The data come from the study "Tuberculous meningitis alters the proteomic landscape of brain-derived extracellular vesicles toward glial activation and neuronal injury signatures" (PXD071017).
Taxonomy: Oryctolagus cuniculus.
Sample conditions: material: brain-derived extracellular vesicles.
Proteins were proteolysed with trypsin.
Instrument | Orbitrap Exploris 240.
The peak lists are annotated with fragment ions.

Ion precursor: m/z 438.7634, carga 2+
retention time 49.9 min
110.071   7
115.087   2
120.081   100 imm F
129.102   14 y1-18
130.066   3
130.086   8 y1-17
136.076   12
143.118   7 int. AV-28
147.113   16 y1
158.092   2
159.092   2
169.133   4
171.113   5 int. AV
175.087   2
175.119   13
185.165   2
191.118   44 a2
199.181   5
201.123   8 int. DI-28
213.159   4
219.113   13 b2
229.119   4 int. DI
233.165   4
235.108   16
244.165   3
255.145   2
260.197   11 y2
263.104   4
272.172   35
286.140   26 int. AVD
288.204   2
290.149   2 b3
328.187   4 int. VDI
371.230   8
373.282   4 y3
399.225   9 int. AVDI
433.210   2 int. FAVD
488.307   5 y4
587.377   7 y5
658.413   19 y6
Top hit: AFAVDIIK
P(correct): 99%
Calculated mass: 875.5117 Da; Matched intensity: 70%; Cleavages seen: 6 of 7; Source protein: inorganic diphosphatase (PPA1, G1TAP1); Neutral mass: 875.512 Da